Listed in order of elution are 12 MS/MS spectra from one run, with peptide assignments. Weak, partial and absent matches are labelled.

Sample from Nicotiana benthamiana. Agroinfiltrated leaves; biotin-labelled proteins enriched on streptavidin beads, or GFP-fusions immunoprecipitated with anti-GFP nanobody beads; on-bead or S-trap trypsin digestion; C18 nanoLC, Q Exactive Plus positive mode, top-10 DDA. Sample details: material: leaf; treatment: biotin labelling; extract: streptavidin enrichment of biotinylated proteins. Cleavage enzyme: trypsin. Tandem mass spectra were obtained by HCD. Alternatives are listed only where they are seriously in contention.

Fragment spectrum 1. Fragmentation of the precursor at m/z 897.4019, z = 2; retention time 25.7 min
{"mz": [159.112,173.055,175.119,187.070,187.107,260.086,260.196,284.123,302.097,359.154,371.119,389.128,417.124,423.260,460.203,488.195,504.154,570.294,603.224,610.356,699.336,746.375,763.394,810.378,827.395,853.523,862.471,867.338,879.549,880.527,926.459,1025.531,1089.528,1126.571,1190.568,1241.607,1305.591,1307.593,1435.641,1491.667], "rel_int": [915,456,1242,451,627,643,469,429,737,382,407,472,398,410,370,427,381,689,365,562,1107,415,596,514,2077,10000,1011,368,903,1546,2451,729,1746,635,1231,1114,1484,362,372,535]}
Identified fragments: [(159.112, "a2"), (173.055, "int DG"), (187.070, "int GE"), (187.107, "b2"), (260.086, "int SDG"), (260.196, "y2"), (284.123, "b3-H2O"), (302.097, "int DGE"), (359.154, "b4"), (389.128, "int SDGE"), (417.124, "int DGED"), (423.260, "y3"), (460.203, "a5"), (488.195, "b5"), (570.294, "y4"), (603.224, "b6"), (699.336, "y5"), (763.394, "y6-CH4SO"), (810.378, "y6-NH3"), (827.395, "y6"), (867.338, "b8"), (926.459, "y7"), (1025.531, "y8-CH4SO"), (1089.528, "y8"), (1126.571, "y9-CH4SO"), (1190.568, "y9"), (1241.607, "y10-CH4SO"), (1305.591, "y10"), (1491.667, "y12")]
Best candidate: VSDGEDTYVQEM[+15.9949]YLK as its M+1 isotope (0.99)

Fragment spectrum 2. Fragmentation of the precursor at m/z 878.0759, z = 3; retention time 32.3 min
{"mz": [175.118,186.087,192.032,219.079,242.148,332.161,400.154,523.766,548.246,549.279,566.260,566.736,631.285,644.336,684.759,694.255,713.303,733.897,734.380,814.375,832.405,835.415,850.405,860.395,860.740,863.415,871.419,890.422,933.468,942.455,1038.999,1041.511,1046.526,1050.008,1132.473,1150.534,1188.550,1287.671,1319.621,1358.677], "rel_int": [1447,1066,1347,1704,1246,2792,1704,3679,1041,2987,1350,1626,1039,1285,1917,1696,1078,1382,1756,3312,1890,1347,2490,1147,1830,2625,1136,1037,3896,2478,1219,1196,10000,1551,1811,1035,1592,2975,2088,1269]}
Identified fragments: [(175.118, "y1"), (219.079, "a2"), (549.279, "y4"), (644.336, "y11++"), (734.380, "y6"), (832.405, "y7-NH3"), (863.415, "y15++"), (1287.671, "y11")]
Best candidate: DMTGETGTLGYM[+15.9949]APEVLDGKPYNR as its M+1 isotope (0.40); alternatively DM[+15.9949]TGETGTLGYMAPEVLDGKPYNR as its M+1 isotope (0.20)

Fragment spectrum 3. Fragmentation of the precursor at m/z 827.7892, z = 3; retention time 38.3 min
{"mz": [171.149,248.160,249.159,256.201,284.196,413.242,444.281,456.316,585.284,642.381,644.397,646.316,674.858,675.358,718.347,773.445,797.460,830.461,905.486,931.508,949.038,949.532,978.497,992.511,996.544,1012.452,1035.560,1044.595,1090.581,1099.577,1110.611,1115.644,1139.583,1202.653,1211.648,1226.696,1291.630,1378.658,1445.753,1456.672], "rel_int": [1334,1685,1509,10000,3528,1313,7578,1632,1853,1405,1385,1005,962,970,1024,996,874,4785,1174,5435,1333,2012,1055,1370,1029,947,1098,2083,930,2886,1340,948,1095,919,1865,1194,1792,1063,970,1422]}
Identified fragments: [(248.160, "y2"), (256.201, "a2"), (284.196, "b2"), (413.242, "b3"), (444.281, "y4"), (585.284, "b5"), (644.397, "y6"), (674.858, "b12-H2O++"), (675.358, "b12-NH3++"), (773.445, "y7"), (830.461, "y8"), (931.508, "y9"), (949.038, "y18++"), (949.532, "y18++ iso1"), (1044.595, "y10"), (1090.581, "y21-H2O++"), (1099.577, "y21++"), (1115.644, "y11"), (1202.653, "y12"), (1445.753, "y14")]
Best candidate: [+57.0215]-LLEGDPLKIDQSALTGESLPVTK (0.70)

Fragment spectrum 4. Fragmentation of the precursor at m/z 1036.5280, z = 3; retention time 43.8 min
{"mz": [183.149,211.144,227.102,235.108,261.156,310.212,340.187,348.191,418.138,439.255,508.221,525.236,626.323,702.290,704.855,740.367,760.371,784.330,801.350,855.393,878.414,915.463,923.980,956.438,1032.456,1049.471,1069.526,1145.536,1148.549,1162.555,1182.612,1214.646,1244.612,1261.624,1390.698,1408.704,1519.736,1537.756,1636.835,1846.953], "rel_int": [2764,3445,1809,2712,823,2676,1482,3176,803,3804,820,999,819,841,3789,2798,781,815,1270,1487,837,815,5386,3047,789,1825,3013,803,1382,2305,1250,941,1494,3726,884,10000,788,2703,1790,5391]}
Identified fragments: [(183.149, "int PI-CO"), (211.144, "int PI"), (227.102, "int EP"), (235.108, "b2"), (310.212, "int LVP"), (340.187, "int PEI"), (348.191, "b3"), (418.138, "int C[+57.0215]QE"), (439.255, "int PIVE"), (704.855, "y12++"), (740.367, "y6"), (760.371, "y13-H2O++"), (855.393, "y7"), (878.414, "b7"), (915.463, "y16-NH3++"), (923.980, "y16++"), (956.438, "y8"), (1049.471, "b9"), (1069.526, "y9"), (1145.536, "b10-NH3"), (1162.555, "b10"), (1182.612, "y10"), (1261.624, "b11"), (1390.698, "y12-H2O"), (1408.704, "y12"), (1519.736, "y13-H2O"), (1537.756, "y13"), (1846.953, "y16")]
Best candidate: YAIIC[+57.0215]QENGLVPIVEPEILTDGNH[+57.0215]DIK (0.55); alternatively YAIIC[+57.0215]QENGLVPIVEPEILTDGNHD[+57.0215]IK (0.10)

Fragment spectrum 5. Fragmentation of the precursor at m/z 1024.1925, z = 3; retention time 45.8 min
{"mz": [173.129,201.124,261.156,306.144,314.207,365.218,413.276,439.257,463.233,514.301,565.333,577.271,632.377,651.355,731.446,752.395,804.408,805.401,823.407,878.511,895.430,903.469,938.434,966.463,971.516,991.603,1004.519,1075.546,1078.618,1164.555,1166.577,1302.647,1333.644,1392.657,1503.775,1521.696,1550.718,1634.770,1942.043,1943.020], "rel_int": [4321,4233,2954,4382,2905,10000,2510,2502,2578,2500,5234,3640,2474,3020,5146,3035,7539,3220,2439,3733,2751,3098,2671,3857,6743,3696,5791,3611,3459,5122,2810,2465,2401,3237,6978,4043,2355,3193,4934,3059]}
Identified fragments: [(173.129, "a2"), (201.124, "b2"), (261.156, "y2"), (365.218, "int VPPA"), (463.233, "y4"), (514.301, "int PGIVF"), (565.333, "b6"), (577.271, "y5"), (804.408, "y7"), (903.469, "y8"), (1004.519, "y9"), (1075.546, "y10"), (1078.618, "b11"), (1302.647, "y25++"), (1333.644, "y12")]
Best candidate: TVPPAVPGIVFLSGGQSEEEATVNLNAMNK as its M+1 isotope (0.90)

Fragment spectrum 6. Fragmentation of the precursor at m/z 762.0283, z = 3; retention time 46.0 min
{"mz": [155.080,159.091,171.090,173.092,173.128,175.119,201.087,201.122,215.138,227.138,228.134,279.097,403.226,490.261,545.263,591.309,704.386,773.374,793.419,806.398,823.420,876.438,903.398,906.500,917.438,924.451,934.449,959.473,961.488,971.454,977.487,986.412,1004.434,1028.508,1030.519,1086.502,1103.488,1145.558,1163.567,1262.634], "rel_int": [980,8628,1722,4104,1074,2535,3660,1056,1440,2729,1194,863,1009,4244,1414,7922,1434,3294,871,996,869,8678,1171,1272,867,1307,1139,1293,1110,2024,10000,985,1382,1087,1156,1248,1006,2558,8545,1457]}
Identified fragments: [(159.091, "imm W"), (173.092, "a2"), (173.128, "int TV-CO"), (175.119, "y1"), (201.087, "b2"), (201.122, "int TV"), (215.138, "int LT"), (403.226, "y3"), (490.261, "y4"), (591.309, "y5"), (704.386, "y6"), (876.438, "y8"), (959.473, "y9-H2O"), (977.487, "y9"), (1004.434, "b10-H2O"), (1103.488, "b11-H2O"), (1145.558, "y10-H2O"), (1163.567, "y10"), (1262.634, "y11")]
Best candidate: AESSTGTWTTVWTDGLTSLDR (0.99)
Termini: one end was not made by the enzyme

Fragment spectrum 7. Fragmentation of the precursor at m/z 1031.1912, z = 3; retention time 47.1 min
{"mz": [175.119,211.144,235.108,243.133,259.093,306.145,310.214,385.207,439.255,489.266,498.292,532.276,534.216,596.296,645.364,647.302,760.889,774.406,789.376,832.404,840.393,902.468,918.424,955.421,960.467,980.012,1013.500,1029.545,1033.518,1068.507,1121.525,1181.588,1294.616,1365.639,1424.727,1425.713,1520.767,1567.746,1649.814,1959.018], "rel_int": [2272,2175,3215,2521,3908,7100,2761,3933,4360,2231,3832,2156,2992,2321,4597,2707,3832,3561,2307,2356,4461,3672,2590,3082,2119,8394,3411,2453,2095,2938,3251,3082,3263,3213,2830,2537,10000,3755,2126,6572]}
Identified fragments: [(175.119, "y1"), (211.144, "int PI"), (235.108, "b2"), (243.133, "int EI"), (306.145, "b3"), (310.214, "int LVP"), (385.207, "int N[+0.9840]GLV"), (439.255, "int PIVE"), (760.889, "y13++"), (840.393, "y7"), (955.421, "y8"), (980.012, "y17++"), (1029.545, "y18++"), (1068.507, "y9"), (1181.588, "y10"), (1425.713, "b14-NH3"), (1520.767, "y13"), (1649.814, "y14"), (1959.018, "y17")]
Best candidate: YAAISQDN[+0.9840]GLVPIVEPEILLDGEHNIDR (0.65); alternatively YAAISQ[+0.9840]DNGLVPIVEPEILLDGEHNIDR (0.15)

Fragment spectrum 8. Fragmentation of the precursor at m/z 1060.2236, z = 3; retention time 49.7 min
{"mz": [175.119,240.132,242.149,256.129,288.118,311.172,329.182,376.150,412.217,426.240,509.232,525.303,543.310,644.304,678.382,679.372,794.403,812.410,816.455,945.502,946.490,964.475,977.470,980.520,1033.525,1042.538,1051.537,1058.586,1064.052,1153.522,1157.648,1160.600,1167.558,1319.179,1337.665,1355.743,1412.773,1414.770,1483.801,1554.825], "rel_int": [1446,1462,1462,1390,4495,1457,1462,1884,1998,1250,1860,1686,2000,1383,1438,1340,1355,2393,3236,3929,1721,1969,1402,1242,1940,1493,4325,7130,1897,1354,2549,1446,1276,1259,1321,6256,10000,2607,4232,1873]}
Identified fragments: [(175.119, "y1"), (240.132, "int PAA"), (242.149, "b3"), (256.129, "int TPG"), (311.172, "b4-H2O"), (329.182, "b4"), (509.232, "int PGDPAA"), (525.303, "b6-H2O"), (543.310, "b6"), (678.382, "y12++"), (679.372, "b8-H2O"), (794.403, "b9-H2O"), (812.410, "b9"), (816.455, "y7"), (945.502, "y8"), (980.520, "b11"), (1033.525, "b12-H2O"), (1051.537, "b12"), (1058.586, "y9"), (1064.052, "y21++"), (1157.648, "y10"), (1355.743, "y12"), (1412.773, "y13"), (1483.801, "y14"), (1554.825, "y15")]
Best candidate: IAGSITPGDPAAPASLGM[+15.9949]AAGPTVLETVQELAR as its M+1 isotope (0.85); alternatively IAGSITPGDPAAP[+15.9949]ASLGMAAGPTVLETVQELAR as its M+1 isotope (0.05)

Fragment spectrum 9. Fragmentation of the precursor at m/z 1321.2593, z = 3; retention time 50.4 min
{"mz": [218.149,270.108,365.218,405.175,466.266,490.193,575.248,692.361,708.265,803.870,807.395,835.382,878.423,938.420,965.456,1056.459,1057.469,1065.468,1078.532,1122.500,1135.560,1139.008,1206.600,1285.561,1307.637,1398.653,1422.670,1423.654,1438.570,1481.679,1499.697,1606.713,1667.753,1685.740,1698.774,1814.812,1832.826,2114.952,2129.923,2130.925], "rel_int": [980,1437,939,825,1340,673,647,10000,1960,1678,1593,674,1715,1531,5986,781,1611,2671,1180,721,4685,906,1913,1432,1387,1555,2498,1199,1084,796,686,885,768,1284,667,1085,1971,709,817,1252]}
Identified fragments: [(218.149, "y2"), (270.108, "int PGD"), (365.218, "y3"), (466.266, "y4"), (490.193, "int PGDYG"), (692.361, "y6"), (708.265, "int PGDYGW[+31.9898]"), (807.395, "y7"), (878.423, "y8"), (938.420, "b9"), (965.456, "y9"), (1056.459, "y20-H2O++"), (1065.468, "y20++"), (1078.532, "y10"), (1122.500, "b11"), (1135.560, "y11"), (1139.008, "y21++"), (1206.600, "y12"), (1285.561, "b12"), (1307.637, "y13"), (1398.653, "b13"), (1422.670, "y14"), (1481.679, "b14-H2O"), (1499.697, "b14"), (1667.753, "b16-H2O"), (1685.740, "b16"), (1814.812, "y34++"), (1832.826, "b17"), (2129.923, "y20"), (2130.925, "y20 iso1")]
Best candidate: YLGPFSGESPSYLTGEFPGDYGW[+31.9898]DTAGLSADPETFAK (0.80)

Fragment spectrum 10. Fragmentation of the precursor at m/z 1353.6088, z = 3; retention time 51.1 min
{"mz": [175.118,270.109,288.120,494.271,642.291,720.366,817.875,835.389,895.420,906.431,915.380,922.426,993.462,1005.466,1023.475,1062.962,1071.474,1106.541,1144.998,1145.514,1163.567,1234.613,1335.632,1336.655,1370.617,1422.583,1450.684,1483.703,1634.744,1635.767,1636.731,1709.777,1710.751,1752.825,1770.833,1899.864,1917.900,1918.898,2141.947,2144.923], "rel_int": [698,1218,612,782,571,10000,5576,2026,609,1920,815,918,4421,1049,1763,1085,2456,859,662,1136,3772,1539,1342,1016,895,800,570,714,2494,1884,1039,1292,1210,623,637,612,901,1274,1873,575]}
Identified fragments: [(175.118, "y1"), (270.109, "int PGD"), (288.120, "int TGE"), (494.271, "y4"), (720.366, "y6"), (817.875, "y15-H2O++"), (835.389, "y7"), (906.431, "y8"), (922.426, "b8"), (993.462, "y9"), (1005.466, "b9-H2O"), (1023.475, "b9"), (1062.962, "y20-NH3++"), (1071.474, "y20++"), (1106.541, "y10"), (1144.998, "y21++"), (1163.567, "y11"), (1234.613, "y12"), (1335.632, "y13"), (1370.617, "b12"), (1450.684, "y14"), (1483.703, "b13"), (1634.744, "y15-H2O"), (1709.777, "y16"), (1752.825, "b16-H2O"), (1770.833, "b16"), (1899.864, "b17-H2O"), (1917.900, "b17"), (1918.898, "b17 iso1"), (2141.947, "y20")]
Best candidate: YLGPFSEQTPSYLTGEFPGDYGW[+15.9949]DTAGLSADPETFAR (0.60); alternatively YLGPFSEQTPSYLTGEFP[+15.9949]GDYGWDTAGLSADPETFAR (0.10)

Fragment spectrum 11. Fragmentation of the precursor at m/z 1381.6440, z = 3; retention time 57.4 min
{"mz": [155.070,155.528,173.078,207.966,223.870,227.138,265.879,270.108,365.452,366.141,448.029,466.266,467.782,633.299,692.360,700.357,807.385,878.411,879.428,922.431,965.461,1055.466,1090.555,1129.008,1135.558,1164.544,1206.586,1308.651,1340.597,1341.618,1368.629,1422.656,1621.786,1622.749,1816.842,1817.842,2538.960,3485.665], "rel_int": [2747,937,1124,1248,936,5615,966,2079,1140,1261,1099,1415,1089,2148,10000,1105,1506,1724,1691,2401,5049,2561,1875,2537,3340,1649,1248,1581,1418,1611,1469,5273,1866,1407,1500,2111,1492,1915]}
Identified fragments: [(270.108, "int PGD"), (466.266, "y4"), (692.360, "y6"), (807.385, "y7"), (878.411, "y8"), (965.461, "y9"), (1135.558, "y11"), (1206.586, "y12"), (1422.656, "y14")]
Best candidate: VKYLGPFSGDSPSYLTGEFPGDYGWDTAGLSADPETFAK (0.60)

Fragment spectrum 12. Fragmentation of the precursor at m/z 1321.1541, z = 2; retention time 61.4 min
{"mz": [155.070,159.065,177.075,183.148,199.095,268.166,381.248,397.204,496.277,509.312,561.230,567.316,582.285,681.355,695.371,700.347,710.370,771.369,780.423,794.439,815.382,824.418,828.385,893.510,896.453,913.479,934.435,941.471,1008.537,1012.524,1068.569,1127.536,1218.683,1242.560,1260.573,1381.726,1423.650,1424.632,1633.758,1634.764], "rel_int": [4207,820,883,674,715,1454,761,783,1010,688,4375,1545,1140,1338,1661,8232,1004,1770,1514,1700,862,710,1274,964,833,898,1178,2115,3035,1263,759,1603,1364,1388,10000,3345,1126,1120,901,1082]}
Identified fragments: [(268.166, "int GPL"), (381.248, "int PLGL"), (496.277, "int PLGEV"), (509.312, "b6"), (561.230, "int PGGSFD"), (567.316, "int PLGLAD"), (695.371, "b8"), (700.347, "y7"), (794.439, "b9"), (815.382, "y8"), (893.510, "b10"), (1008.537, "b11"), (1218.683, "b13"), (1242.560, "y13-H2O"), (1260.573, "y13"), (1381.726, "b14"), (1423.650, "y14"), (1633.758, "y16"), (1634.764, "y16 iso1")]
Best candidate: IAGGPLGEVVDPLYPGGSFDPLGLADD (0.90)
Termini: one end was not made by the enzyme